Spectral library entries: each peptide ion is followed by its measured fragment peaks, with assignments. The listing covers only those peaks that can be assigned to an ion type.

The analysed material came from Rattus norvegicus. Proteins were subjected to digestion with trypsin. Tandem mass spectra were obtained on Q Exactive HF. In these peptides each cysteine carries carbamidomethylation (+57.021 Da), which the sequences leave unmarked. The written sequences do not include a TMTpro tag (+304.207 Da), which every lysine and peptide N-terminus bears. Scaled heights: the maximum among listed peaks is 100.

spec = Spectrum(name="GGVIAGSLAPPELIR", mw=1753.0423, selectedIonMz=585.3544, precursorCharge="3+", m_z=np.array([141.102, 169.097, 173.128, 175.119, 185.128, 198.087, 201.123, 216.098, 227.102, 324.155, 340.186, 362.236, 401.287, 419.257, 437.239, 490.330, 518.325, 530.329, 550.323, 603.414, 610.355, 627.382, 631.409, 702.446, 706.425, 707.408, 724.435, 759.468, 778.446, 795.471, 818.504, 828.489, 846.499, 908.555, 941.573, 959.583, 995.588, 1030.619, 1034.596, 1052.609, 1123.646]), y=np.array([2.3, 1.3, 1.8, 5.7, 1.1, 7.7, 1.2, 1.6, 1.7, 2.4, 2.4, 1.1, 4.4, 5.3, 4.0, 6.7, 45.9, 2.6, 2.3, 2.1, 1.9, 24.3, 52.7, 26.5, 1.6, 7.6, 100.0, 15.6, 1.3, 33.0, 3.4, 33.7, 19.1, 6.5, 1.5, 2.1, 3.8, 1.9, 1.2, 9.1, 3.9]), annotation=["internal-AP-CO", "internal-AP", "internal-SL-CO", "y1", "internal-IA", "internal-AGS-H2O", "internal-SL", "internal-AGS", "internal-PE", "internal-PPE", "internal-PEL", "b1", "y3", "b2", "internal-PPEL", "a3", "b3", "y4", "internal-PPELI", "a4", "y5-NH3", "y5", "b4", "b5", "y6-H2O", "y6-NH3", "y6", "b6", "y7-NH3", "y7", "a7", "b7-H2O", "b7", "y8", "b8-H2O", "b8", "y9", "b9", "y10-H2O", "y10", "y11"])
Confidence: 99%

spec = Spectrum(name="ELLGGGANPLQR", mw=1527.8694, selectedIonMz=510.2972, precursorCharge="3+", m_z=np.array([115.050, 158.092, 172.072, 175.119, 186.087, 243.109, 286.151, 303.177, 305.214, 339.203, 406.262, 416.262, 434.257, 496.288, 513.314, 519.346, 529.331, 547.341, 610.330, 627.357, 632.434, 642.415, 660.425, 698.394, 717.447, 755.416, 774.468, 812.437, 831.489, 852.432, 869.458, 874.532, 902.526, 1016.570]), y=np.array([3.7, 2.2, 7.8, 15.2, 4.6, 4.2, 6.7, 9.6, 4.8, 3.8, 5.6, 7.8, 61.2, 9.9, 87.2, 11.9, 6.5, 100.0, 5.7, 33.8, 3.7, 3.2, 23.7, 7.3, 15.0, 11.3, 10.0, 16.0, 20.1, 6.0, 62.7, 2.2, 5.0, 2.7]), annotation=["internal-GG", "y1-NH3", "internal-GGG", "y1", "internal-AN", "internal-GAN", "y2-NH3", "y2", "tag ion", "internal-PLQ", "a1", "y3", "b1", "y4-NH3", "y4", "a2", "b2-H2O", "b2", "y5-NH3", "y5", "a3", "b3-H2O", "b3", "y6", "b4", "y7", "b5", "y8", "b6", "y9-NH3", "y9", "a7", "b7", "b8"])
Confidence: 99%

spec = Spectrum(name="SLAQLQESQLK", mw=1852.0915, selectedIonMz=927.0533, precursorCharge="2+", m_z=np.array([305.214, 392.246, 451.320, 505.330, 564.403, 576.367, 676.432, 692.462, 704.426, 779.494, 817.510, 908.536, 945.569, 1036.596, 1074.612, 1149.680, 1161.644, 1260.708, 1271.692, 1277.738, 1289.704, 1348.778, 1402.797, 1461.863]), y=np.array([53.8, 23.2, 100.0, 26.5, 19.4, 31.6, 9.1, 13.0, 58.0, 34.9, 35.2, 27.3, 28.4, 29.4, 29.2, 20.6, 13.6, 11.1, 9.9, 12.8, 19.9, 10.0, 14.8, 9.6]), annotation=["tag ion", "b1", "y1", "b2", "y2", "b3", "a4", "y3", "b4", "y4", "b5", "y5", "b6", "y6", "b7", "y7", "b8", "y8-NH3", "b9-H2O", "y8", "b9", "y9", "b10", "y10"])
Confidence: 99%

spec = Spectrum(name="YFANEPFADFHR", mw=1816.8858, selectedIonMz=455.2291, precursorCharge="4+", m_z=np.array([110.071, 120.081, 136.076, 158.092, 175.119, 186.087, 191.118, 216.098, 217.134, 219.113, 226.082, 230.127, 244.093, 245.129, 295.151, 305.215, 312.178, 315.130, 316.166, 431.193, 440.283, 442.220, 459.246, 557.247, 574.273, 587.351, 615.346, 628.282, 645.310, 658.388, 686.384, 715.318, 775.352, 792.379, 872.404, 889.431, 929.470, 1000.463, 1018.473]), y=np.array([16.1, 100.0, 2.7, 2.9, 13.6, 8.8, 3.1, 5.5, 10.7, 1.7, 3.6, 2.3, 4.1, 4.2, 1.7, 5.4, 7.0, 1.8, 1.3, 2.2, 89.6, 1.9, 19.5, 1.7, 16.8, 16.6, 23.7, 1.4, 32.8, 1.5, 6.4, 1.1, 1.4, 35.5, 2.3, 47.3, 2.4, 6.4, 2.1]), annotation=["imm. H", "imm. F", "imm. Y", "y1-NH3", "y1", "internal-AN", "internal-FA-CO", "internal-NE-CO", "internal-PF-CO", "internal-FA", "internal-NE-H2O", "y3 2+", "internal-NE", "internal-PF", "y2-NH3", "tag ion", "y2", "internal-ANE", "internal-PFA", "internal-PFAD", "a1", "y3-NH3", "y3", "y4-NH3", "y4", "a2", "b2", "y5-NH3", "y5", "a3", "b3", "internal-PFADFH", "y6-NH3", "y6", "y7-NH3", "y7", "b5", "y8-H2O", "y8"])
Confidence: 99%

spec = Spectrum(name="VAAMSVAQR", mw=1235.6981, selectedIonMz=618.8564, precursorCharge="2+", m_z=np.array([112.087, 158.092, 175.119, 303.178, 305.214, 357.188, 376.288, 404.283, 473.282, 475.320, 546.357, 560.315, 609.851, 677.397, 691.356, 746.419, 762.393, 764.430, 833.430, 835.502, 845.487, 863.498, 934.535, 1236.704]), y=np.array([1.4, 2.1, 13.4, 1.5, 4.6, 2.8, 4.4, 8.5, 1.2, 3.7, 6.5, 2.1, 1.9, 5.9, 2.5, 10.4, 4.5, 11.0, 16.7, 1.3, 4.5, 3.7, 5.1, 100.0]), annotation=["imm. R-NH3", "y1-NH3", "y1", "y2", "tag ion", "y3-NH3", "a1", "b1", "y4", "b2", "b3", "y5", "p-H2O 2+", "b4", "y6", "b5-H2O", "y7", "b5", "y8", "a6", "b6-H2O", "b6", "b7", "p"])
Confidence: 99%

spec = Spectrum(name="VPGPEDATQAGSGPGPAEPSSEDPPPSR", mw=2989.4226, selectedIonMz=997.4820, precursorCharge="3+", m_z=np.array([155.081, 169.097, 175.119, 230.114, 298.139, 305.215, 323.171, 359.204, 376.288, 381.176, 404.283, 452.214, 456.257, 496.204, 516.194, 535.299, 553.309, 558.357, 567.241, 784.452, 867.384, 884.413, 899.479, 970.517, 1053.553, 1068.497, 1071.562, 1181.613, 1197.539, 1199.623, 1270.661, 1327.682, 1365.629, 1414.714, 1422.650, 1453.725, 1471.737, 1519.702, 1576.726, 1607.800, 1720.778]), y=np.array([1.9, 1.2, 1.6, 1.6, 3.1, 1.8, 2.1, 1.8, 4.5, 2.0, 38.9, 4.7, 3.9, 9.2, 3.5, 1.5, 100.0, 4.2, 1.8, 3.3, 3.2, 1.3, 8.0, 7.6, 5.3, 19.8, 10.1, 2.6, 2.9, 4.6, 10.6, 2.4, 5.8, 2.8, 2.4, 2.2, 3.9, 11.1, 3.5, 2.8, 2.2]), annotation=["internal-PG", "internal-PA", "y1", "internal-TQ", "internal-PAE", "tag ion", "internal-PGPA", "y3", "a1", "internal-PGPE", "b1", "internal-PGPAE", "y4", "internal-PGPED", "internal-PSSED", "y5-H2O", "y5", "b3", "internal-PGPEDA", "b5", "y8-NH3", "y8", "b6", "b7", "b8-H2O", "y10", "b8", "b9-H2O", "y11", "b9", "b10", "b11", "y13", "b12", "y14", "b13-H2O", "b13", "y15", "y16", "b15-H2O", "y18"])
Confidence: 99%